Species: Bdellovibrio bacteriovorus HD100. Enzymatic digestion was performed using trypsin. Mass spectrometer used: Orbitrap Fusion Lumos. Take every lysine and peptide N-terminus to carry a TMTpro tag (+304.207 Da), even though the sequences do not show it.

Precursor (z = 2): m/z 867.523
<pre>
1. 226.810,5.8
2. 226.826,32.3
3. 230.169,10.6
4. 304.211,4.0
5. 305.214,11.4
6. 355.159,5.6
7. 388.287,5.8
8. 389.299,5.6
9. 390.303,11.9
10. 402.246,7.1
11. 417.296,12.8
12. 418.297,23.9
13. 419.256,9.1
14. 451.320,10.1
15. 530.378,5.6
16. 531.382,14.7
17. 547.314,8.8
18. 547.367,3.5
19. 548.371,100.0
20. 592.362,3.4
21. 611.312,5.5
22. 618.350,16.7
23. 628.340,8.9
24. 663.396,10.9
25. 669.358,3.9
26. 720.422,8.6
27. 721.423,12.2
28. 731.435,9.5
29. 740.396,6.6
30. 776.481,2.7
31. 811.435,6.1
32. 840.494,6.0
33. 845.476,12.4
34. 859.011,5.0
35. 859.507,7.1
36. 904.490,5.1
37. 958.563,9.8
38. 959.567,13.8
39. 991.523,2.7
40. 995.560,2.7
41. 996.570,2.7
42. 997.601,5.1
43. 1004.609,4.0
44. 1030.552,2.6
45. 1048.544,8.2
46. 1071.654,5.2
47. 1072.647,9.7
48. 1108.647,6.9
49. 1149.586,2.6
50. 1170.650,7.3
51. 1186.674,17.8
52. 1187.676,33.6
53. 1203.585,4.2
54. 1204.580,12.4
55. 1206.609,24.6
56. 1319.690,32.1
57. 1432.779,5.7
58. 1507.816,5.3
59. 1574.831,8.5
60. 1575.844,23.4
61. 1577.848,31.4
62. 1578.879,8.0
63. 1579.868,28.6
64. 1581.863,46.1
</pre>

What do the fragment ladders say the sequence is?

The precursor appears at m/z 867.523 with charge 2+; its neutral mass is 1733.031 Da.

y ladder from the C-terminus, baseline water + proton = 19.018:
y1 451.320: +432.302 = K(+304.21)
y2 548.371: +97.051 = P
y3 663.396: +115.025 = D
y4 776.481: +113.085 = L/I
End of the y ladder to MH+: 957.56 = residues not identified by this step

Here is the b series, read from the N-terminus and starting from a proton (1.007):
b1 419.256: +418.249 = N with the terminal +304.21
b2 547.314: +128.058 = Q
b3 618.350: +71.036 = A
b4 731.435: +113.085 = L/I
b5 845.476: +114.041 = N
b6 958.563: +113.087 = L/I
b7 1071.654: +113.091 = L/I
b8 1186.674: +115.020 = D
From the end of the b ladder to the whole peptide (MH+, less water): 529.35 = a gap that could be K(+304.21) + P

NQALNLIDPK matches; calculated mass 1733.033 Da. Caveat: nothing in these steps tells L from I.

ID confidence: confident, 99%
Explained peaks: cleaved tag at 305.214, b1 at 419.256, y1 at 451.320, b2 at 547.314, y2 at 548.371, b3 at 618.350, y3 at 663.396, b4 at 731.435, y4 at 776.481, b5 at 845.476, precursor-NH3++ at 859.011, precursor-NH3++ isotope at 859.507, b6 at 958.563, b7 at 1071.654, b8 at 1186.674